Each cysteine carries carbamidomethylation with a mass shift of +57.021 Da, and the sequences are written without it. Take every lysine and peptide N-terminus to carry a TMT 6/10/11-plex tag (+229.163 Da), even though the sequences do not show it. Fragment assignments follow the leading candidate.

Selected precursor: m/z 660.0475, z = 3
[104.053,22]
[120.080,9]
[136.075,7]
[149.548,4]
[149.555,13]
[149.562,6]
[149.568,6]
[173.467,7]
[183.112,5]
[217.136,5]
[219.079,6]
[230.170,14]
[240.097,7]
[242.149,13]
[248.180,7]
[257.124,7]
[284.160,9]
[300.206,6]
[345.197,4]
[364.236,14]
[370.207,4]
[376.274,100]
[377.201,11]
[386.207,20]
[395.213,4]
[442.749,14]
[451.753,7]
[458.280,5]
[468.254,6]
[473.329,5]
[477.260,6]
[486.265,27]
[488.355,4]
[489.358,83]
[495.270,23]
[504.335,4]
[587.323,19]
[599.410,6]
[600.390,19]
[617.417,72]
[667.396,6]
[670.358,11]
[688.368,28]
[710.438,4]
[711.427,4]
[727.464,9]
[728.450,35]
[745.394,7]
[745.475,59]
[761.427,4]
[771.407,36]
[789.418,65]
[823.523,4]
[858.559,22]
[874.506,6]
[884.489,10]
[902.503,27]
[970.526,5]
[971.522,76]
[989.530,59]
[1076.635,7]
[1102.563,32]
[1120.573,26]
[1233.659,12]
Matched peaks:
376.274	y1+ +K
489.358	y2+ +L
617.417	y3+ +Q
745.475	y4+ +Q
858.559	y5+ +L
1076.635	y7+ +SM
345.197	b1+ +D
458.280	b2+ +L
587.323	b3+ +E
688.368	b4+ +T
789.418	b5+ +T
902.503	b6+ +I
989.530	b7+ +S
1120.573	b8+ +M
1233.659	b9+ +L
599.410	y3-H2O+
600.390	y3-NH3+
727.464	y4-H2O+
728.450	y4-NH3+
670.358	b4-H2O+
771.407	b5-H2O+
884.489	b6-H2O+
971.522	b7-H2O+
1102.563	b8-H2O+
761.427	a5+
874.506	a6+
219.079	int SM
242.149	int LQ
257.124	int QQ
370.207	int LQQ
104.053	imm(M)
230.170	whole tag
Suggested sequence: DLETTISMLQQLK - 99%
Theoretical neutral mass: 1977.1222 Da
Matched intensity: 77%
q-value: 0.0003
Measured neutral mass: 1977.121 Da

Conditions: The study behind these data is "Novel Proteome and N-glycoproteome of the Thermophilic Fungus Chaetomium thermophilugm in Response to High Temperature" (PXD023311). The analysed material came from Thermochaetoides thermophila. Experimental condition: strain: CGMCC 3.17990; material: mycelium; medium: CCM medium; time: 3 days growth; temperature: 30, 50 and 55 °C mixed in one TMT set; fraction: 18. Enzyme: trypsin. Instrument and fragmentation method: Q Exactive Plus, HCD.